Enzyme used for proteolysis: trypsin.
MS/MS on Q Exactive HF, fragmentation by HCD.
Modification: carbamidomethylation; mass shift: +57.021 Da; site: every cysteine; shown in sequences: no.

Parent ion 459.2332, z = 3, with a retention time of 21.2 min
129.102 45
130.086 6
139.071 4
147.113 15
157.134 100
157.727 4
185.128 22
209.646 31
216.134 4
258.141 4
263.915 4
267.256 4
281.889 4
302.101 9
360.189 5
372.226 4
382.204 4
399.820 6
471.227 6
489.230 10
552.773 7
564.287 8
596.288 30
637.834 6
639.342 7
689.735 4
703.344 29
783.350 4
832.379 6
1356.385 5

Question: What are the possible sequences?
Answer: AISGSKEPM(+15.99)SPQK
Chance of being right: 0.99
Other possibilities: none

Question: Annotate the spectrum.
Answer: y_1-18 (129.10), y_1-17 (130.09), y_1 (147.11), a_2 (157.13), b_2 (185.13), SK internal (216.13), y_2-17 (258.14), SGSK internal (360.19), y_3 (372.23), y_10^2+ (552.77), y_11-64^2+ (564.29), y_11^2+ (596.29), y_6-64 (639.34), y_6 (703.34), y_7 (832.38)

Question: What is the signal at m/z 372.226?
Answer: The m/z 372.226 peak is y_3, meaning the last 3 residues (PQK), charge 1+.

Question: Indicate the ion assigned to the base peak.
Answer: That's a_2 at m/z 157.134, in other words the first 2 residues (AI), charge 1+, minus CO.

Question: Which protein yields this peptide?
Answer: Peptidase M13 (BSQ49_11725, A0A3Q8CTP1, Liquorilactobacillus hordei), residues 303 to 315.